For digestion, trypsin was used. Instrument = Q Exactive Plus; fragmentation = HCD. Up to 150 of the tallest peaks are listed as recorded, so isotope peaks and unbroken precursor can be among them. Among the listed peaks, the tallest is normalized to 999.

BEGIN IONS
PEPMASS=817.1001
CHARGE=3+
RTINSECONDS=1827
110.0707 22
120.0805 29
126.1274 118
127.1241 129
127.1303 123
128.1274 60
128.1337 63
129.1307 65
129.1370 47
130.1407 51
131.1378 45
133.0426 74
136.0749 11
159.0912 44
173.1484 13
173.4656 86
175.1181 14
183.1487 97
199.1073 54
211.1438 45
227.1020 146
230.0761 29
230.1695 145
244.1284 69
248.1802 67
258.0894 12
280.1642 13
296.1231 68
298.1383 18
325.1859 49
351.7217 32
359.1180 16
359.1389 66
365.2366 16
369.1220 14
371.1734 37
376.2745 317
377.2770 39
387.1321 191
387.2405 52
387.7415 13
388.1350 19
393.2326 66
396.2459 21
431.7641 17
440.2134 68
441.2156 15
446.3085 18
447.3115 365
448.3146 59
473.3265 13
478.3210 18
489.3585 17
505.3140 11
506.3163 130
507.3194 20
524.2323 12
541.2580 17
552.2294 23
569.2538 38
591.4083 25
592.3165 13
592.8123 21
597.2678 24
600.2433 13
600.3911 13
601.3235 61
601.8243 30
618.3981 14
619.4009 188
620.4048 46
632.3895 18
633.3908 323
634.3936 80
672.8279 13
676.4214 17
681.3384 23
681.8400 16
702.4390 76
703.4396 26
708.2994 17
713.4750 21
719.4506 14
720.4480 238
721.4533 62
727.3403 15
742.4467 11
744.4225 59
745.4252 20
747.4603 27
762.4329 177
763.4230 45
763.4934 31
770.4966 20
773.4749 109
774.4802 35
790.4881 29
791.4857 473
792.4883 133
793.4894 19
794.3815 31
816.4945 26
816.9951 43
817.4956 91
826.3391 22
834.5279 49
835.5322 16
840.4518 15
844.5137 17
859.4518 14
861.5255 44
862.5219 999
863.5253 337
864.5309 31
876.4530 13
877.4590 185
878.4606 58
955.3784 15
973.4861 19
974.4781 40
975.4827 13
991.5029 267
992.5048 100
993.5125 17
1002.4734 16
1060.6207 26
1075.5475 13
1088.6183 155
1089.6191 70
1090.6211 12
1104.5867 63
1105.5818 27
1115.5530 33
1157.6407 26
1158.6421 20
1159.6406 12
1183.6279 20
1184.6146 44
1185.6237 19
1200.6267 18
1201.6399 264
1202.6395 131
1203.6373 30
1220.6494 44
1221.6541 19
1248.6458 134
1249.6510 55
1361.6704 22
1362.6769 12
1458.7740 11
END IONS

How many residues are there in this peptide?
17 residues in total.

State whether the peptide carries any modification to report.
Yes. Mods: a TMT 6/10/11-plex tag on the N-terminus, carbamidomethylation on C9 and a TMT 6/10/11-plex tag on K17.

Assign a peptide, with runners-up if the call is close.
[TMT6plex]-YLITAAPEC[Carbamidomethyl]PLNDEWAK[TMT6plex], 0.99

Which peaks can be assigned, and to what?
tag reporter 126.1274, tag reporter 127.1241, tag reporter 127.1303, tag reporter 128.1274, tag reporter 128.1337, tag reporter 129.1307, tag reporter 129.1370, tag reporter 130.1407, tag reporter 131.1378, imm(C(cam)) 133.0426, imm(Y) 136.0749, imm(W) 159.0912, internal-PL-CO 183.1487, internal-PE-CO 199.1073, internal-PL 211.1438, internal-PE 227.1020, internal-ND 230.0761, cleaved tag 230.1695, internal-TAA 244.1284, internal-C[Carbamidomethyl]P 258.0894, internal-APE 298.1383, internal-PLN 325.1859, internal-NDE 359.1180, a1+ 365.2366, internal-PEC[Carbamidomethyl]-H2O 369.1220, internal-C[Carbamidomethyl]PL 371.1734, y1+ 376.2745, y1+ M+1 377.2770, internal-PEC[Carbamidomethyl] 387.1321, internal-PEC[Carbamidomethyl] M+1 388.1350, b1+ 393.2326, internal-PLND 440.2134, internal-PLND M+1 441.2156, y2+ 447.3115, y2+ M+1 448.3146, a2+ 478.3210, b2+ 506.3163, b2+ M+1 507.3194, internal-PLNDE 569.2538, a3+ 591.4083, y8-H2O++ 592.3165, y8-NH3++ 592.8123, internal-PEC[Carbamidomethyl]PL 597.2678, y8++ 601.3235, y8++ M+1 601.8243, b3+ 619.4009, b3+ M+1 620.4048, y3+ 633.3908, y3+ M+1 634.3936, y9-NH3++ 672.8279, y9++ 681.3384, y9++ M+1 681.8400, b4-H2O+ 702.4390, b4-H2O+ M+1 703.4396, b4+ 720.4480, b4+ M+1 721.4533, y4-H2O+ 744.4225, y4-H2O+ M+1 745.4252, y4+ 762.4329, a5+ 763.4934, b5-H2O+ 773.4749, b5-H2O+ M+1 774.4802, b5+ 791.4857, b5+ M+1 792.4883, b5+ M+2 793.4894, y11++ 794.3815, a6+ 834.5279, a6+ M+1 835.5322, b6-H2O+ 844.5137, y5-H2O+ 859.4518, b6+ 862.5219, b6+ M+1 863.5253, b6+ M+2 864.5309, y5+ 877.4590, y5+ M+1 878.4606, y6-H2O+ 973.4861, y6-NH3+ 974.4781, y6-NH3+ M+1 975.4827, y6+ 991.5029, y6+ M+1 992.5048, y6+ M+2 993.5125, a8+ 1060.6207, b8+ 1088.6183, b8+ M+1 1089.6191, b8+ M+2 1090.6211, y7+ 1104.5867, y7+ M+1 1105.5818, y8-H2O+ 1183.6279, y8-NH3+ 1184.6146, y8-NH3+ M+1 1185.6237, y8+ 1201.6399, y8+ M+1 1202.6395, y8+ M+2 1203.6373, a9+ 1220.6494, a9+ M+1 1221.6541, b9+ 1248.6458, b9+ M+1 1249.6510, y9+ 1361.6704, y9+ M+1 1362.6769, b11+ 1458.7740